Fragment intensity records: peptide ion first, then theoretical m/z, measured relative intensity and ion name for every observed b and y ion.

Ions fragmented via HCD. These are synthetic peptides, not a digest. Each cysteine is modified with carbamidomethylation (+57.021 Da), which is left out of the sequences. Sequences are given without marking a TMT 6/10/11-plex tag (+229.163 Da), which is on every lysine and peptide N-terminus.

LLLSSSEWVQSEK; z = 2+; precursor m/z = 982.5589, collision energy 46
343.2543   999 <b1>
376.2757   230 <y1>
456.3383   649 <b2>
505.3183   70 <y2>
569.4224   260 <b3>
592.3503   120 <y3>
656.4544   140 <b4>
720.4089   70 <y4>
743.4865   70 <b5>
819.4774   40 <y5>
830.5185   70 <b6>
959.5611   120 <b7>
1005.5566   10 <y6>
1145.6404   20 <b8>

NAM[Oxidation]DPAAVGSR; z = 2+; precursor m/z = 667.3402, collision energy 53
175.1190   529 <y1>
262.1510   80 <y2>
319.1725   130 <y3>
344.2131   579 <b1>
415.2502   340 <b2>
418.2408   80 <y4>
489.2780   70 <y5>
560.3151   50 <y6>
562.2856   20 <b3>
657.3679   999 <y7>
677.3126   90 <b4>
772.3948   20 <y8>

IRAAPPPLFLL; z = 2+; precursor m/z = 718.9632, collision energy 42
245.1860   50 <y2>
343.2543   10 <b1>
369.7448   350 <b5 2+>
418.2712   999 <b6 2+>
466.7976   440 <b7 2+>
499.3554   20 <b2>
523.3396   300 <b8 2+>
570.3925   20 <b3>
596.8738   60 <b9 2+>
641.4296   40 <b4>
699.4440   10 <y6>
738.4824   10 <b5>
1045.6720   60 <b8>
1192.7404   20 <b9>